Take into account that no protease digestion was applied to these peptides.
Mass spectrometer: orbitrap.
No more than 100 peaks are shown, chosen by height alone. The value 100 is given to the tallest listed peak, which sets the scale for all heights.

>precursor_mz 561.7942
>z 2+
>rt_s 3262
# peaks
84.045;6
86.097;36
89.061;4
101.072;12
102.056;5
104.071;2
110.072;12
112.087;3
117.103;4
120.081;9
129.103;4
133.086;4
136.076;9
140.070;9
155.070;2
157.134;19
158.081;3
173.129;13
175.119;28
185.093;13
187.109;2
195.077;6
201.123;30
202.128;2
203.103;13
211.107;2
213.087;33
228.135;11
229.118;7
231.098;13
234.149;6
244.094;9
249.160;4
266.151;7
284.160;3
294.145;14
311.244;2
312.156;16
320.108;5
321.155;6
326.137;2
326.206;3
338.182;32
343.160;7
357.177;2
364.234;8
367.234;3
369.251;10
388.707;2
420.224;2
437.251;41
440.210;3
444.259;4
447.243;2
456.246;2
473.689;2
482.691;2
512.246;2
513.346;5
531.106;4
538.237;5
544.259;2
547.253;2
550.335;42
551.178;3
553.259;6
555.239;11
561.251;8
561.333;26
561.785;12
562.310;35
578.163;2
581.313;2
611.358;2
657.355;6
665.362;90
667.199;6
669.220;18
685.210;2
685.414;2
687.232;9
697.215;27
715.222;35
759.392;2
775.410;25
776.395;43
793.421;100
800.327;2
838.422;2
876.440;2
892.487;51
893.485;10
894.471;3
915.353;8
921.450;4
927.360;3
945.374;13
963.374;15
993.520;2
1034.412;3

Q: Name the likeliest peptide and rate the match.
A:
#1 ETVQDIVYR (99%)

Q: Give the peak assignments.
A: 84.045 = immonium E-H2O; 86.097 = immonium L/I; 101.072 = immonium Q; 102.056 = a1; 112.087 = immonium R-NH3; 136.076 = immonium Y; 173.129 = internal-TV-CO; 175.119 = y1; 201.123 = internal-TV; 202.128 = internal-TV 13C; 203.103 = a2; 213.087 = b2-H2O; 228.135 = internal-VQ; 229.118 = internal-DI; 231.098 = b2; 244.094 = internal-QD; 312.156 = b3-H2O; 321.155 = y2-NH3; 338.182 = y2; 343.160 = internal-VQD; 357.177 = internal-QDI; 420.224 = y3-NH3; 437.251 = y3; 440.210 = b4-H2O; 456.246 = internal-VQDI; 550.335 = y4; 555.239 = b5-H2O; 665.362 = y5; 775.410 = y6-H2O; 776.395 = y6-NH3; 793.421 = y6; 892.487 = y7; 893.485 = y7 13C

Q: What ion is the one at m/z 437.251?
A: The identity of the m/z 437.251 peak is y3: the last 3 residues (VYR), charge 1+.

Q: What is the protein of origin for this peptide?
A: Mediator of RNA polymerase II transcription subunit 30 (MED30, Q96HR3), residues 39 to 47.

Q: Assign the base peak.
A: Assignment for m/z 793.421: y6, i.e. the last 6 residues (QDIVYR), charge 1+.